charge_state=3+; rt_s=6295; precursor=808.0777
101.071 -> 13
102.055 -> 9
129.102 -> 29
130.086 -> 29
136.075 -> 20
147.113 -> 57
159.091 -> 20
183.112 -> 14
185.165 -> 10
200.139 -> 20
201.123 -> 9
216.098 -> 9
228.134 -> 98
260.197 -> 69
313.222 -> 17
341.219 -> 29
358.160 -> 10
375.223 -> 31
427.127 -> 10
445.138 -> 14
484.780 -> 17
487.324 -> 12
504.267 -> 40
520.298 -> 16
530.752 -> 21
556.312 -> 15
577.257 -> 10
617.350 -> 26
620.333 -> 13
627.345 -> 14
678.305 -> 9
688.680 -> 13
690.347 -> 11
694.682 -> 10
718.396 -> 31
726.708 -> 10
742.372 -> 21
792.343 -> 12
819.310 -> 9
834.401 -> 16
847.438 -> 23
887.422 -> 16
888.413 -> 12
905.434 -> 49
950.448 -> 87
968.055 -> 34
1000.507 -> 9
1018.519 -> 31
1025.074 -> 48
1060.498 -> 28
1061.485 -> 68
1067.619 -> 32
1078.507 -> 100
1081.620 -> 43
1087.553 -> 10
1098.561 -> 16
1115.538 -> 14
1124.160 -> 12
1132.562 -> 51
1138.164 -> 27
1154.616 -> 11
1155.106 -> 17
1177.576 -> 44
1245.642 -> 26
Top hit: AGVLSQADYLNLVQCETLEDLK - 0.99
Modifications: none
Chemical formula: C105H172N26O37S
Mass error: +0.6 ppm
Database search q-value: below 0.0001
Precursor neutral mass: 2421.211 Da
Residues the ladder does not order: A1-V3, S5-Q6
Fragment annotation: 147.113 -> y1, 260.197 -> y2, 375.223 -> y3, 504.267 -> y4, 617.350 -> y5, 718.396 -> y6, 847.438 -> y7, 950.448 -> y8, 1078.507 -> y9, 1177.576 -> y10, 228.134 -> b3, 341.219 -> b4, 556.312 -> b6, 627.345 -> b7, 742.372 -> b8, 905.434 -> b9, 1018.519 -> b10, 1132.562 -> b11, 1245.642 -> b12, 129.102 -> y1-H2O, 130.086 -> y1-NH3, 1060.498 -> y9-H2O, 1061.485 -> y9-NH3, 530.752 -> y9-H2O++, 887.422 -> b9-H2O, 888.413 -> b9-NH3, 1000.507 -> b10-H2O, 1115.538 -> b11-NH3, 101.071 -> a2, 200.139 -> a3, 313.222 -> a4, 183.112 -> internal LS-H2O, 201.123 -> internal LS, 216.098 -> internal SQ, 358.160 -> internal LED, 102.055 -> imm. E, 136.075 -> imm. Y

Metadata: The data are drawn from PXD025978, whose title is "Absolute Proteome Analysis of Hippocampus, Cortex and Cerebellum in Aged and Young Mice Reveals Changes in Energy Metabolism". Source species: Mus musculus. Conditions of this sample: strain: C57BL/10J; extract: SDS lysate, MED FASP LysC and trypsin digest. The enzyme used for digestion was trypsin. These are HCD spectra acquired on Q Exactive HF.